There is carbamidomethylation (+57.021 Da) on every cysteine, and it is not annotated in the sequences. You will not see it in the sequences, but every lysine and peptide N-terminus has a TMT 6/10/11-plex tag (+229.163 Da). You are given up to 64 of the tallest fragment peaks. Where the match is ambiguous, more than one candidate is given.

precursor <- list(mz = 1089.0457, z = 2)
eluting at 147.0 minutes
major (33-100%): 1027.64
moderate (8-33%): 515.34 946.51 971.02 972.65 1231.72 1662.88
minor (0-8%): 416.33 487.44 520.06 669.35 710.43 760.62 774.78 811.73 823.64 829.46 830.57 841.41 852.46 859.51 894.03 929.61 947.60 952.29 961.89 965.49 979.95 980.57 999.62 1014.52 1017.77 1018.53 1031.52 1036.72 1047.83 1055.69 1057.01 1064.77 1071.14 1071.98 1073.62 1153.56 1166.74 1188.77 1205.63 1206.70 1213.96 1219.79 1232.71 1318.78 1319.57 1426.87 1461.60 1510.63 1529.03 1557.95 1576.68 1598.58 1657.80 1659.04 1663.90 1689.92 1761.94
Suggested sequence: GEVPCTVTSASPLEEATLS [almost certain, 99%]
Chemical formula: C89[13C]4H154N21[15N]O35S | Explained intensity: 33% | Cleavages seen: 7 of 18 | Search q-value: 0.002 | Protein match: ATP synthase peripheral stalk subunit OSCP, mitochondrial (ATP5PO, P48047) | Residues: 137-155 | Species: Homo sapiens | Specificity: one end was not made by the enzyme | Stretches of unproven order: G1-E2, P4-V7, S9-A10, P12-L13, E14-S19
Assigned peaks: {"y8": 859.51, "y9": 946.51, "y12": 1205.63, "y16": 1662.88, "y17": 1761.94, "b3": 515.34, "b7": 972.65, "b8": 1073.62, "b10": 1231.72, "b11": 1318.78, "b13": 1529.03, "y9 13C": 947.60, "y12 13C": 1206.70, "b10 13C": 1232.71, "y16 13C": 1663.90}

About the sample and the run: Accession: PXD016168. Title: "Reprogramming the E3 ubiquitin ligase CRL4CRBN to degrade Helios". Biological source: Homo sapiens. The protease used was trypsin. These are CID spectra acquired on Orbitrap Fusion Lumos. Fragment m/z values are accurate only to about 0.5.